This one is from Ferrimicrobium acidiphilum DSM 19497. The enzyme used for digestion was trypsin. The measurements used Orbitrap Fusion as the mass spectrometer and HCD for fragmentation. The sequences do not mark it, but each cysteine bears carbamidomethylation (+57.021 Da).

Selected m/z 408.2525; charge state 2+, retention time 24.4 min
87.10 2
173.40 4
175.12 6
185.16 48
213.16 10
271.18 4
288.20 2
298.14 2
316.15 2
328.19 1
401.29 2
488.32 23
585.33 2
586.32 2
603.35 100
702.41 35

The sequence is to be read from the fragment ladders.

Neutral precursor mass: 814.490 Da, from m/z 408.2525 at charge 2+.

y series | from C-terminus | start H2O + H+ (19.018):
y1 175.12: +156.10 = R
y2 288.20: +113.08 = L/I
y3 401.29: +113.09 = L/I
y4 488.32: +87.03 = S
y5 603.35: +115.03 = D
y6 702.41: +99.06 = V
From the last y ion to the whole peptide (MH+): 113.09 = L/I

With a proton (1.007) as the starting point, the b ladder from the N-terminus reads:
b2 213.16: +212.15 = a gap (could be L/I + V, in either order)
b3 328.19: +115.03 = D

With a calculated mass of 814.491 Da, IVDSIIR is the matched peptide. The mass differences alone cannot distinguish L from I.

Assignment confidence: 0.99
Peak annotations:
  603.35 y5
  185.16 a2
  702.41 y6
  488.32 y4
  213.16 b2
  175.12 y1
  271.18 y2-NH3
  585.33 y5-H2O
  586.32 y5-NH3
  316.15 int(DSI)
  401.29 y3
  288.20 y2
  298.14 int(DSI-H2O)
  328.19 b3